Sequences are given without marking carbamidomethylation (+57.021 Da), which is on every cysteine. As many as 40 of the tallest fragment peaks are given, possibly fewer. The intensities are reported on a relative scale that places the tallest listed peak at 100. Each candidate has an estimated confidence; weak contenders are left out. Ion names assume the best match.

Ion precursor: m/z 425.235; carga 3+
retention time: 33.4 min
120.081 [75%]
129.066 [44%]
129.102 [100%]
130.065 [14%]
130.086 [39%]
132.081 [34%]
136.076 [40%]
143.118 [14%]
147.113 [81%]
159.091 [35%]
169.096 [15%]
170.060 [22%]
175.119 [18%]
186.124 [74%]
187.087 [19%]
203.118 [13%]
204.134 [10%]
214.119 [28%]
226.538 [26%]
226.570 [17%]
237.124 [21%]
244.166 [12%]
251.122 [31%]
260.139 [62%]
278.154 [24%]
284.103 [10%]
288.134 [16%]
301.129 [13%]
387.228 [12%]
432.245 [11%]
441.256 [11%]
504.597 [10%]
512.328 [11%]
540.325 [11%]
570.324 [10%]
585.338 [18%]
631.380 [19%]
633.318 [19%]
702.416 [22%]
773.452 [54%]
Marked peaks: 147.113 = y1 +K; 204.134 = y2 +G; 432.245 = y4 +EV; 631.380 = y6 +AK; 702.416 = y7 +A; 773.452 = y8 +A; 387.228 = y8++; 288.134 = b2 +TW; 129.102 = y1-H2O; 130.086 = y1-NH3; 186.124 = y2-H2O; 260.139 = a2; 214.119 = int. AAA; 159.091 = imm W
Leading candidate: TWNVAAAKEVGK (0.99)
Modified residues: none
Elemental formula: C57H92N16O17
Matched intensity: 51%
Cleavages seen: 7 of 11
Taxon: Fervidobacterium pennivorans
Residues whose order the peaks leave open: T1-W2, N3-V4, A7-K8, E9-V10

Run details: The sample material stems from Fervidobacterium pennivorans DSM 9078. The study asks which enzymes the thermophilic anaerobe Fervidobacterium pennivorans DSM 9078 uses to degrade chicken feather keratin. Cells were grown with feather or glucose as the sole carbon source, and both the cellular proteome and the exoproteome were analysed by label-free shotgun proteomics. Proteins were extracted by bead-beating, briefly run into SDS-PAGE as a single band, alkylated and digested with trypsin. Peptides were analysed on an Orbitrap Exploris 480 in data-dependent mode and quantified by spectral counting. Recorded for this sample: strain: DSM 9078; genome: CP003260. Enzymatic digestion was performed using trypsin. Data were collected on Orbitrap Exploris 480.